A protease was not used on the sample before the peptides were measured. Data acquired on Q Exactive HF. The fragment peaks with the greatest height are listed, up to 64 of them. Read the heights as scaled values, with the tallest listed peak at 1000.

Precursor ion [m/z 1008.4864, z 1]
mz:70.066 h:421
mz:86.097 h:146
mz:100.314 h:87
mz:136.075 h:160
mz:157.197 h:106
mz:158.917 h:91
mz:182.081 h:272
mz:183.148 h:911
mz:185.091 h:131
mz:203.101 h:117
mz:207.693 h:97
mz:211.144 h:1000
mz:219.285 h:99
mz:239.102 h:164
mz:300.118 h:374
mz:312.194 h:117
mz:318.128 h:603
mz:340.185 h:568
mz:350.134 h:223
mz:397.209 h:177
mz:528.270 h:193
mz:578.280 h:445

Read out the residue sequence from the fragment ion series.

Precursor neutral mass is 1007.479 Da (m/z 1008.4864, charge state 1+).

y ions: C-terminus first, starting mass water plus a proton (19.018):
y1 182.081: +163.063 = Y
y2 239.102: +57.021 = G
y? 578.280: +339.178 = an unread stretch
MH+ - last y ion: 430.21 = an unread stretch

b ions, from the N-terminus, starting at a proton (1.007):
b2 203.101: +202.094 = a gap that could be A + M, or C + V, or T + T
b3 318.128: +115.027 = D
b5 528.270: +210.142 = a gap that could be L/I + P

From b 318.128, y 578.280 and the neutral mass: 113.09 = L/I
From b 528.270, y 578.280 and the neutral mass: 97.06 = P
From b 528.270, y 239.102 and the neutral mass: 242.12 = a gap that could be E + L/I, or K + N

The steps fix <gap 202.094>DLP<gap 242.12>GY, where a mass stands for residues that they leave open. Any L could be I.

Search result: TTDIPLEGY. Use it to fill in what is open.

- TT: calculated 202.095, observed 202.094
- LE: calculated 242.127, observed 242.12
Whole peptide: calculated 1007.481 Da, measured 1007.479.

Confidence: confident, 99%
Peak identities: 70.066 imm(P); 86.097 imm(L/I); 136.075 imm(Y); 182.081 y1; 203.101 b2; 239.102 y2; 318.128 b3; 340.185 int PLE; 350.134 y3-H2O; 397.209 int PLEG; 528.270 b5; 578.280 y5